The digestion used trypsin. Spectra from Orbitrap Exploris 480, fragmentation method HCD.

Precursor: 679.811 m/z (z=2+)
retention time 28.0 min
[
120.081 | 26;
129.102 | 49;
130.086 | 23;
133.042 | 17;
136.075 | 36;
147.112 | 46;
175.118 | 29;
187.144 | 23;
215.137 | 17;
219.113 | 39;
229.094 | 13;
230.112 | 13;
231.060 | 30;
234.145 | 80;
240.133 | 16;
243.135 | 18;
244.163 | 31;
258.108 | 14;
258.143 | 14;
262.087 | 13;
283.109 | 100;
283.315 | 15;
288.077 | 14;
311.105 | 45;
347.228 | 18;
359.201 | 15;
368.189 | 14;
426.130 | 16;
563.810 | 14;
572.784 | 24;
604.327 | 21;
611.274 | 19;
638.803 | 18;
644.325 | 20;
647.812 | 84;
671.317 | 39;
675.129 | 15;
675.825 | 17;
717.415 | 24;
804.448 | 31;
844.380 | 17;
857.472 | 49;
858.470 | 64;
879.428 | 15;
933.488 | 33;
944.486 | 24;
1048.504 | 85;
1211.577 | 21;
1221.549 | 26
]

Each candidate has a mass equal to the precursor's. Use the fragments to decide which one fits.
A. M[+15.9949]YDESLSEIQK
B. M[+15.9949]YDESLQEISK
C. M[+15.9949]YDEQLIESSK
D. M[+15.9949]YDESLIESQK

Candidate B.

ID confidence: high, 99%
Peaks accounted for:
- 283.109: a(2)
- 1048.504: y(9)
- 647.812: precursor-CH4SO 2+
- 234.145: y(2)
- 129.102: y(1)-H2O
- 147.112: y(1)
- 311.105: b(2)
- 136.075: imm. Y
- 933.488: y(8)
- 804.448: y(7)
- 717.415: y(6)
- 130.086: y(1)-NH3
- 604.327: y(5)
- 1211.577: y(10)
- 243.135: internal-EI
- 347.228: y(3)
- 215.137: internal-EI-CO
- 426.130: b(3)
- 258.108: internal-QE
- 230.112: internal-QE-CO